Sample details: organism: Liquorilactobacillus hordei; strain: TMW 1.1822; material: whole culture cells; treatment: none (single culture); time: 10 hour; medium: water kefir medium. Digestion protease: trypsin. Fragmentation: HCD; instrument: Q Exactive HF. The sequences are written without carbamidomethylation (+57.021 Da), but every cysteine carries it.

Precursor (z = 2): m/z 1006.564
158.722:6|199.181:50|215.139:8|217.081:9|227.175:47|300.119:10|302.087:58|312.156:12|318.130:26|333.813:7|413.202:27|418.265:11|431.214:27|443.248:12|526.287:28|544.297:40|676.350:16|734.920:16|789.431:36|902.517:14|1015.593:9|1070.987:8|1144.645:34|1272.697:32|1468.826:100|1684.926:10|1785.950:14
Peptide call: ILTDTPVQELLIEEGTIK (99%)
Mods: none
Elemental formula: C90H154N20O31
Monoisotopic mass: 2011.1089 Da
Bond coverage: 10 of 17
Neutral mass: 2011.113 Da
Order not fixed by the main ion series: T3-D4, P6-V7, G15-K18
Peak labels:
158.722:6 [unassigned]|199.181:50 [a_2]|215.139:8 [int(LT)]|217.081:9 [int(TD)]|227.175:47 [b_2]|300.119:10 [int(TDT-H2O)]|302.087:58 [unassigned]|312.156:12 [unassigned]|318.130:26 [int(TDT)]|333.813:7 [unassigned]|413.202:27 [int(DTPV)]|418.265:11 [y_4]|431.214:27 [int(LTDT)]|443.248:12 [b_4]|526.287:28 [b_5-H2O]|544.297:40 [b_5]|676.350:16 [y_6]|734.920:16 [y_13 2+]|789.431:36 [y_7]|902.517:14 [y_8]|1015.593:9 [y_9]|1070.987:8 [unassigned]|1144.645:34 [y_10]|1272.697:32 [y_11]|1468.826:100 [y_13]|1684.926:10 [unassigned]|1785.950:14 [y_16]